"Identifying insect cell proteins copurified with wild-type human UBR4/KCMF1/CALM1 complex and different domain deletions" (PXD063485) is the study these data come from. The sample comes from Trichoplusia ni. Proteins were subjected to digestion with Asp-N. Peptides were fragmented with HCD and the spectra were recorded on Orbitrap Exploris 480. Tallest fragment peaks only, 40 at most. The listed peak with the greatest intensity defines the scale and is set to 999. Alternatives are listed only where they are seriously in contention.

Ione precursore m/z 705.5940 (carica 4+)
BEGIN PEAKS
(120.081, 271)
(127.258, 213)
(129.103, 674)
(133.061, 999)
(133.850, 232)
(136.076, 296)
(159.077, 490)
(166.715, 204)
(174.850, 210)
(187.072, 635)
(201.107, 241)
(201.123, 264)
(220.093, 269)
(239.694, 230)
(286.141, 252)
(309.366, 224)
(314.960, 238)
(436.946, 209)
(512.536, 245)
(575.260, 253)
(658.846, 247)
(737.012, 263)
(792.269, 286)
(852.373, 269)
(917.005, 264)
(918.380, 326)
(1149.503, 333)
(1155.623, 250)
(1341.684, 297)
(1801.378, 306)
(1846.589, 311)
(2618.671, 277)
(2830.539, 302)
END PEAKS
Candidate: DAVETVGIKVEEAVETPLEKMEDSSN (confidence 0.60)
Neutral mass: 2818.347 Da
Peaks accounted for: y1 133.06; b2 187.07; a2 159.08; y10 1149.50; b13 1341.68; y2 220.09; y10++ 575.26; b3 286.14